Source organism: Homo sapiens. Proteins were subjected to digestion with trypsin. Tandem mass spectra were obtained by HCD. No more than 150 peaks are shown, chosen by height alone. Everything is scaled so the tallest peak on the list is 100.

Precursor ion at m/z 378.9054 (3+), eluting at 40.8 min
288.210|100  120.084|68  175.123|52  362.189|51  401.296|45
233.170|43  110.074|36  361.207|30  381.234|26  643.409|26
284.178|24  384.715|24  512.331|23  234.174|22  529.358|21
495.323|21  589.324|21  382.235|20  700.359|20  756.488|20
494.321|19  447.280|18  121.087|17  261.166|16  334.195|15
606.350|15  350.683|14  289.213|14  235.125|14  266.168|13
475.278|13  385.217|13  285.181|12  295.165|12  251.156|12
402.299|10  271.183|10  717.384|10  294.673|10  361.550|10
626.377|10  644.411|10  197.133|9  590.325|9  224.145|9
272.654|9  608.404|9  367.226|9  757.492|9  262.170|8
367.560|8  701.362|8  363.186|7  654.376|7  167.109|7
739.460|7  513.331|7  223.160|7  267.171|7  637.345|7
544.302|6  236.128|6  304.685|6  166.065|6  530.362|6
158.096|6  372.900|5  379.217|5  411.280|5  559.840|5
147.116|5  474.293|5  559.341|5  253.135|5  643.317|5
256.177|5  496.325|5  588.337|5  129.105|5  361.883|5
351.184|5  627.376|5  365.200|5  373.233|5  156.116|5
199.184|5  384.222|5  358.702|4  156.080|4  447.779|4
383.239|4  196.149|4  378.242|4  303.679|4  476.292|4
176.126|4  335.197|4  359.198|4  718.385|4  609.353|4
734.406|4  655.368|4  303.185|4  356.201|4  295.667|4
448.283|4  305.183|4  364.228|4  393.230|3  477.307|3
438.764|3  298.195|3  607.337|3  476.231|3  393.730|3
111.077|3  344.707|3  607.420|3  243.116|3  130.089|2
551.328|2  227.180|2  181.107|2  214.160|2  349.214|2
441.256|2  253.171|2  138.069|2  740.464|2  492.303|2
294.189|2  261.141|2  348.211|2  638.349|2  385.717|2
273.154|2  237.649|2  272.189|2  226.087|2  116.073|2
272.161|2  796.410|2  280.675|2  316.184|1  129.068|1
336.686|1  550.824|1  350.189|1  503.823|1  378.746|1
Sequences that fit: {"LKHINQLLR": 0.60}
Observed mass: 1133.694 Da
Peak labels:
110.074  imm H
739.460  y6-17
372.900  precursor-18^3
373.233  precursor-18^3 isotope
438.764  y7-17^2
111.077  imm H isotope
740.464  y6-17 isotope